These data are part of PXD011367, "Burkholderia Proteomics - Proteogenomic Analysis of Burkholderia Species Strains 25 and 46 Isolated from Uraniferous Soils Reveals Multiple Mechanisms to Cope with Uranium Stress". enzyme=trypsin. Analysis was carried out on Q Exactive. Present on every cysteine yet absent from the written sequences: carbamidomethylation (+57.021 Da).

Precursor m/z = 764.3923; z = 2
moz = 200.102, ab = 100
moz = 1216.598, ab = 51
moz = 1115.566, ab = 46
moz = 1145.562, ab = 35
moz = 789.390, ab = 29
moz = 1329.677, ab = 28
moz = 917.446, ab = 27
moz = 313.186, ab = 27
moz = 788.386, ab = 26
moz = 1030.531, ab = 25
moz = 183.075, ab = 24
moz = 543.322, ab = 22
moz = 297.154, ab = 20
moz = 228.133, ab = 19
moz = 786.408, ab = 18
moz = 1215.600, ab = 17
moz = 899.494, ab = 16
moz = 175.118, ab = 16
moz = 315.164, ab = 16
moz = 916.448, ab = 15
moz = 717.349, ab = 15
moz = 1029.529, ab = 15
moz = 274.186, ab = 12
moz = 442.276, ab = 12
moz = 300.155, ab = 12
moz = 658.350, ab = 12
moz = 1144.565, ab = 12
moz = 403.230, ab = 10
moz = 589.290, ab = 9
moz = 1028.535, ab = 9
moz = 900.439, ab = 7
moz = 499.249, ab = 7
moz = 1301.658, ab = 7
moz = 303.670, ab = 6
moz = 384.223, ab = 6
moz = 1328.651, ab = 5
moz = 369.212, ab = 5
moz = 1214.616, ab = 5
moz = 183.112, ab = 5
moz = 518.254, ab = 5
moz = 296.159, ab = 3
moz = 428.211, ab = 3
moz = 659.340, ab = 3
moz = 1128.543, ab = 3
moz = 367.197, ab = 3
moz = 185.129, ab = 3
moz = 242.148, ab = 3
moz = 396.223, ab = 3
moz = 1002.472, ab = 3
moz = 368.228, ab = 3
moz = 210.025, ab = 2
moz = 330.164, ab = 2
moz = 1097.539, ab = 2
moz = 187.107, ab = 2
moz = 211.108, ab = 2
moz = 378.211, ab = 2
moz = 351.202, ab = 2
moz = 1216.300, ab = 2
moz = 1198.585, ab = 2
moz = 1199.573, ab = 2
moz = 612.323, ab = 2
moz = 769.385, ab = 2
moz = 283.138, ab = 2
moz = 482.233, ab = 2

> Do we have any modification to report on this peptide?
No, there is none to report.

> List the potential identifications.
AQIADLQAQADEVR
Probability: 99%
Runners-up: n/a

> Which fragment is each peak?
| m/z | ion |
|---|---|
| 175.118 | y(1) |
| 183.075 | b(2)-NH3 |
| 185.129 | int IA |
| 200.102 | b(2) |
| 242.148 | int QI |
| 274.186 | y(2) |
| 296.159 | b(3)-NH3 |
| 300.155 | int IAD |
| 313.186 | b(3) |
| 367.197 | b(4)-NH3 |
| 384.223 | b(4) |
| 403.230 | y(3) |
| 428.211 | int QIAD |
| 499.249 | b(5) |
| 518.254 | y(4) |
| 589.290 | y(5) |
| 717.349 | y(6) |
| 788.386 | y(7) |
| 916.448 | y(8) |
| 1029.529 | y(9) |
| 1215.600 | y(11) |
Probable second peptide in the scan: LNSVSELQDTPAVR (2+), giving b(2) 228.133, b(3) 315.164, y(4) 442.276, y(5) 543.322, y(6) 658.350, y(7) 786.408, y(8) 899.494, y(9) 1028.535, y(10) 1115.566, y(12) 1301.658